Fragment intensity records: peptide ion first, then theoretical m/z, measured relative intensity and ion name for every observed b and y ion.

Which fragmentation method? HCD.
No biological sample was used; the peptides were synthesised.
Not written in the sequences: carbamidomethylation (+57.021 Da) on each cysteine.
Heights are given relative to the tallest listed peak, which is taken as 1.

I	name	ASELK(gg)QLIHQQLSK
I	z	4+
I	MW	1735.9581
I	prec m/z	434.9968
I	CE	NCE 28
147.113|0.30 "y1"
159.076|0.51 "b2"
234.145|0.30 "y2"
288.119|0.26 "b3"
322.174|0.10 "b5(2+)"
370.706|0.89 "y6(2+)"
401.203|0.15 "b4"
427.248|1.00 "y7(2+)"
446.261|0.39 "y10(3+)"
475.287|0.12 "y4"
483.790|0.53 "y8(2+)"
483.956|0.40 "y11(3+)"
547.819|0.47 "y9(2+)"
555.981|0.50 "y13(3+)"
603.346|0.58 "y5"
643.341|0.10 "b5"
668.888|0.47 "y10(2+)"
725.430|0.72 "y11(2+)"
740.405|0.64 "y6"
853.489|0.23 "y7"
1094.632|0.07 "y9"

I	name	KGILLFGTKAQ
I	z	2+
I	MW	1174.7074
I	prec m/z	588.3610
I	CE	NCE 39
147.076|1.00 "y1"
186.124|0.36 "b2"
218.114|0.58 "y2"
299.208|0.85 "b3"
346.208|0.61 "y3"
412.292|0.70 "b4"
447.256|0.18 "y4"
504.278|0.42 "y5"
515.326|0.09 "b10(2+)"
525.376|0.30 "b5"
651.346|0.39 "y6"
672.444|0.12 "b6"
729.466|0.06 "b7"
764.430|0.21 "y7"
830.513|0.12 "b8"
877.514|0.12 "y8"
958.608|0.06 "b9"
1029.646|0.03 "b10"
1047.620|0.06 "y10"

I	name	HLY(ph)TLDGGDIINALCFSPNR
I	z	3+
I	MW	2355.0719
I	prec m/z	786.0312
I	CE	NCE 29
175.119|0.04 "y1"
386.215|0.39 "y3"
390.677|0.04 "y6(2+)"
447.219|0.02 "y7(2+)"
473.247|0.43 "y4"
494.180|0.02 "b3"
526.708|0.14 "b9(2+)"
583.250|0.21 "b10(2+)"
595.228|0.03 "b4"
620.315|0.44 "y5"
639.792|0.10 "b11(2+)"
696.813|0.08 "b12(2+)"
708.312|0.11 "b5"
732.332|0.82 "b13(2+)"
780.346|0.96 "y6"
823.339|0.25 "b6"
880.360|0.03 "b7"
893.430|0.57 "y7"
964.467|0.28 "y8"
1052.408|1.00 "b9"
1078.510|0.80 "y9"
1165.493|0.80 "b10"
1191.594|0.24 "y10"
1278.577|0.19 "b11"
1392.620|0.03 "b12"
1463.657|0.10 "b13"

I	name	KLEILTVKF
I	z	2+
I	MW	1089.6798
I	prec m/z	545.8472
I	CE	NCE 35
166.086|0.43 "y1"
242.186|0.19 "b2"
294.181|1.00 "y2"
371.229|0.14 "b3"
393.250|0.10 "y3"
484.313|0.14 "b4"
494.297|0.10 "y4"
597.397|0.14 "b5"
607.381|0.10 "y5"
698.445|0.14 "b6"
720.465|0.05 "y6"
797.513|0.29 "b7"
849.508|0.14 "y7"
962.592|0.10 "y8"

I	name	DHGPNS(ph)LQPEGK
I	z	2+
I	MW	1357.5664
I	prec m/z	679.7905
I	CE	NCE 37
147.113|0.30 "y1"
204.134|0.55 "y2"
253.093|1.00 "b2"
310.115|0.28 "b3"
333.177|0.10 "y3"
430.230|0.89 "y4"
521.210|0.09 "b5"
929.351|0.06 "b8"
1106.488|0.05 "y10"

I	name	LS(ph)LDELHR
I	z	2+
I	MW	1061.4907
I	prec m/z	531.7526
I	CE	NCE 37
175.119|0.64 "y1"
277.656|0.03 "y4(2+)"
281.090|0.04 "b2"
312.178|0.41 "y2"
335.169|0.13 "y5(2+)"
391.711|0.02 "y6(2+)"
425.262|0.48 "y3"
554.305|0.85 "y4"
669.331|1.00 "y5"
782.416|0.19 "y6"
949.414|0.01 "y7"

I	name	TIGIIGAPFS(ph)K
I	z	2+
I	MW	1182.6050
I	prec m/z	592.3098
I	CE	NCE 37
147.113|0.12 "y1"
215.139|0.62 "b2"
272.160|1.00 "b3"
314.111|0.05 "y2"
385.245|0.14 "b4"
558.232|0.34 "y4"
629.269|0.05 "y5"
686.291|0.19 "y6"
799.375|0.15 "y7"
969.481|0.11 "y9"

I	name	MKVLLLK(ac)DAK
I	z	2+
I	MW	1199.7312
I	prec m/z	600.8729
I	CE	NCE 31
147.113|0.08 "y1"
218.150|0.18 "y2"
260.143|0.35 "b2"
333.177|0.09 "y3"
359.211|0.32 "b3"
472.295|0.10 "b4"
503.282|0.21 "y4"
535.353|0.19 "y9(2+)"
585.379|0.04 "b5"
616.366|0.31 "y5"
698.463|0.05 "b6"
729.451|0.44 "y6"
842.535|0.74 "y7"
868.569|0.02 "b7"
941.603|1.00 "y8"
983.596|0.07 "b8"
1069.698|0.09 "y9"

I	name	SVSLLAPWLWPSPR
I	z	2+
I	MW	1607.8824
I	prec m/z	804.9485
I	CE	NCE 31
187.108|0.06 "b2"
272.172|0.02 "y2"
274.140|0.08 "b3"
387.224|0.07 "b4"
456.257|0.18 "y4"
500.308|0.05 "b5"
519.780|0.07 "y8(2+)"
555.298|0.03 "y9(2+)"
571.345|0.03 "b6"
642.336|0.15 "y5"
755.420|0.04 "y6"
941.499|0.03 "y7"
1038.552|1.00 "y8"
1109.589|0.39 "y9"
1222.673|0.14 "y10"
1335.757|0.01 "y11"
1422.789|0.04 "y12"